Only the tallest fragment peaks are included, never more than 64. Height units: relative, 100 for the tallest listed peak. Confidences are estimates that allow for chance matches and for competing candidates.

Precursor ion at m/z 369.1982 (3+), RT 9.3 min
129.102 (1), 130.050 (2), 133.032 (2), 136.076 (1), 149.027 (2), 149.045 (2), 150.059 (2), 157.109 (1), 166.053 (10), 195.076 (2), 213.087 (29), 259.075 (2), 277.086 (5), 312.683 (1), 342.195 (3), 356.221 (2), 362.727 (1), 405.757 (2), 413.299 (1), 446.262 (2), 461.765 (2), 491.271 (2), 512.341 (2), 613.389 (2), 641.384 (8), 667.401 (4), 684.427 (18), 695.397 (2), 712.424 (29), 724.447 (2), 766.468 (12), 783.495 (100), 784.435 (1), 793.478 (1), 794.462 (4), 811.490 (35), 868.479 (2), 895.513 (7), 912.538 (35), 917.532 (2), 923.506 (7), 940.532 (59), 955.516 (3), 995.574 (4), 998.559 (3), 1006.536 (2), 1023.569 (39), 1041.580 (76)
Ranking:
1) RKAREAVEM(ox) (confidence 99%)
Monoisotopic mass: 1104.5710 Da
Precursor error: +1.6 ppm
Share of listed intensity explained: 60%
Bond coverage: 5 of 8
Protein: SNW domain-containing protein 1 (SNW1, Q13573)
Position in protein: 296-304
Species: Homo sapiens
Precursor neutral mass: 1104.573 Da
Residues the ladder does not order: R1-R4
Ions assigned: 783.495 is a7; 940.532 is b8; 811.490 is b7; 912.538 is a8; 712.424 is b6; 684.427 is a6; 166.053 is y1; 641.384 is b5; 923.506 is b8-NH3; 277.086 is y2-H2O; 794.462 is b7-NH3; 512.341 is b4; 613.389 is a5; 461.765 is b8-H2O(2+); 695.397 is b6-NH3; 793.478 is b7-H2O; 312.683 is b5-NH3(2+)

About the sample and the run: The sample under study is from Homo sapiens. Conditions of this sample: material: primary tumor tissue (colon); clinical group: colorectal adenocarcinoma; extract: HLA class I peptides (W6/32 immunoprecipitation). Take into account that no protease digestion was applied to these peptides. The instrument was Orbitrap Ascend.